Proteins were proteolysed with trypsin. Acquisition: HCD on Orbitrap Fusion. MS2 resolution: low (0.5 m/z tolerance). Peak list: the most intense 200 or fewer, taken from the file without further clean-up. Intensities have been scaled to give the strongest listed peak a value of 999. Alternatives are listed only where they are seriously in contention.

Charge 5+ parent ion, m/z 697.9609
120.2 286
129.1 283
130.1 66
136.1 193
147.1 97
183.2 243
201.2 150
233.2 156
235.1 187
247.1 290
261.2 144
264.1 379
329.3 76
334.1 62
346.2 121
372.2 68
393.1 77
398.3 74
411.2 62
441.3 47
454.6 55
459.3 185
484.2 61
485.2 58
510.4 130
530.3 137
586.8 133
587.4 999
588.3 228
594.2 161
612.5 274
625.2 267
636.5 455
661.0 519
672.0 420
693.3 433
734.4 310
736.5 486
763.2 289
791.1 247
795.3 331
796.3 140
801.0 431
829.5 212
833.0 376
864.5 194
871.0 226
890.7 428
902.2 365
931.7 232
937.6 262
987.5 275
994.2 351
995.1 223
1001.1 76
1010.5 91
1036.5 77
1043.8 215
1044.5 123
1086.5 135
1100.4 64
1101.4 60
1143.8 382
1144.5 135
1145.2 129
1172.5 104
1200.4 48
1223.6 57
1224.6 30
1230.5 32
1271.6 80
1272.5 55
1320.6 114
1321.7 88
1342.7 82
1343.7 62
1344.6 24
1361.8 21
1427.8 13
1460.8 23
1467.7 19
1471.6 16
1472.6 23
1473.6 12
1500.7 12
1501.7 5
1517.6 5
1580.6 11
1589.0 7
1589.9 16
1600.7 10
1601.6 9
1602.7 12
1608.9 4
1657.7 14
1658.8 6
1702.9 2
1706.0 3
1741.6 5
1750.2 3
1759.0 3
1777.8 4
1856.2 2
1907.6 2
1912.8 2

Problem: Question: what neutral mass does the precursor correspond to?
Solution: Subtract 1.00728 from the m/z and multiply the result by 5: 3484.768 Da.

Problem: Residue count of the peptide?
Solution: Peptide length = 31 residues.

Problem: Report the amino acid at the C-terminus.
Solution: It is lysine (K).

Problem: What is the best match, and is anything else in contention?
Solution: {"KLFDRYYGEVAEEGTFLFPHVADTLGALQAK": "99%"}

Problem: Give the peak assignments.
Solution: y6 587.4, y13++ 661.0, b12++ 736.5, b10++ 636.5, b13++ or b20+++ 801.0, b11++ 672.0, y14++ 734.4, immonium F 120.2, y1-H2O 129.1, y10 987.5, y12++ 612.5, y15++ 791.1, y6 M+1 588.3, b15-H2O++ 871.0, b14++ 829.5, y16++ 864.5, immonium Y 136.1, y4 459.3, y2-NH3 201.2, y5 530.3, y11 1086.5, a9 1144.5, b9++ 586.8, y3 346.2, y13 1320.6, b9 1172.5, y1 147.1, y13 M+1 1321.7, b11 1342.7, b10 1271.6, y3-NH3 329.3, b17-H2O++ 1001.1, b3-NH3 372.2, b11 M+1 1343.7, y12 1223.6, b10 M+1 1272.5, b20++ 1200.4, y4-H2O 441.3, y12 M+1 1224.6, b14 1657.7, b14 M+1 1658.8

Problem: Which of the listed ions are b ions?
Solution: b9, b10, b11, b12, b14 and b20.

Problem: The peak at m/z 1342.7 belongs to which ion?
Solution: m/z 1342.7 is identified as b11, representing the first 11 residues (KLFDRYYGEVA), charge 1+.

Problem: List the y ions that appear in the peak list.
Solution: y1, y3, y4, y5, y6, y10, y11, y12, y13, y14, y15 and y16.